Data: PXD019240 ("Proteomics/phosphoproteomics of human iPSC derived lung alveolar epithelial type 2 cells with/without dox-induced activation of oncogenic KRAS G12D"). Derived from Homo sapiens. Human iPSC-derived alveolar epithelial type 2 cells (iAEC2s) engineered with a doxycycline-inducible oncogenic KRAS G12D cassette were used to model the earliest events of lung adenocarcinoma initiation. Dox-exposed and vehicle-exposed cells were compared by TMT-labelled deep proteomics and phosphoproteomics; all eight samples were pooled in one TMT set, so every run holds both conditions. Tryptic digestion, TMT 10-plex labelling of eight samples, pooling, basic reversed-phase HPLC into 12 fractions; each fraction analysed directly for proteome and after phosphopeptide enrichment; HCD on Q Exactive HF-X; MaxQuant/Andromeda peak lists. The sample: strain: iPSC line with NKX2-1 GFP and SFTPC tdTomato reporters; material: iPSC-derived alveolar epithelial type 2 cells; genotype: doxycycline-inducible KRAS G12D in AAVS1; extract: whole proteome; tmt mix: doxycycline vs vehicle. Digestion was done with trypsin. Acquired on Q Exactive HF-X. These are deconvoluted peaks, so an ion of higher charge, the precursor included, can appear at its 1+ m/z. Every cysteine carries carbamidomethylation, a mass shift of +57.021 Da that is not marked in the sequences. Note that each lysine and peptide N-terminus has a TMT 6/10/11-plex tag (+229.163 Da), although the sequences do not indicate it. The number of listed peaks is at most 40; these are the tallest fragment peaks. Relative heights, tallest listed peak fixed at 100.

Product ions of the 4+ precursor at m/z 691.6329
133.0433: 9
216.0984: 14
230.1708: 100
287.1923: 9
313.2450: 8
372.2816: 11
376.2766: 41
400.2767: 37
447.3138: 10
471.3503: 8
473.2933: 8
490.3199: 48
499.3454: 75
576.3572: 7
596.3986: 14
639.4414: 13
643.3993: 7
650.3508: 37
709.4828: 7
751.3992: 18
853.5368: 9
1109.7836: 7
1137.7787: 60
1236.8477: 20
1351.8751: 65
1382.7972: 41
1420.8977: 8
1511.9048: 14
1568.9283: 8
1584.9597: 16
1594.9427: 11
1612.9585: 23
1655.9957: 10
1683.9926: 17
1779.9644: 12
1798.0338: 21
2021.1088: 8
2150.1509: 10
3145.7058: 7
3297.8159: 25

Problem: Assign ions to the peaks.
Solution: 376.2766 is y1 | 490.3199 is y2 | 650.3508 is y3 | 751.3992 is y4 | 287.1923 is b1 | 400.2767 is b2 | 499.3454 is b3 | 596.3986 is b4 | 709.4828 is b5 | 1137.7787 is b7 | 1236.8477 is b8 | 1351.8751 is b9 | 1511.9048 is b10 | 1612.9585 is b11 | 1683.9926 is b12 | 1798.0338 is b13 | 473.2933 is y2-NH3 | 1594.9427 is b11-H2O | 372.2816 is a2 | 471.3503 is a3 | 1109.7836 is a7 | 1584.9597 is a11 | 1655.9957 is a12 | 216.0984 is int. NT | 639.4414 is int. PLAK | 643.3993 is int. AKVD | 853.5368 is int. PLAKVD | 133.0433 is imm. C(cam) | 230.1708 is cleaved tag

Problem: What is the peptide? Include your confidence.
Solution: GIVPLAKVDCTANTNTCNK (almost certain, 99%)

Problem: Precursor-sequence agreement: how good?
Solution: The mass error is -0.1 ppm, as the calculated m/z is 691.6330.

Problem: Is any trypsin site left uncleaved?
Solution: 1 altogether: after K7.

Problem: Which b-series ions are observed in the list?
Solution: b1, b2, b3, b4, b5, b7, b8, b9, b10, b11, b12 and b13.

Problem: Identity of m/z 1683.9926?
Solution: The identity of the m/z 1683.9926 peak is b12: the first 12 residues (GIVPLAKVDCTA), charge 1+.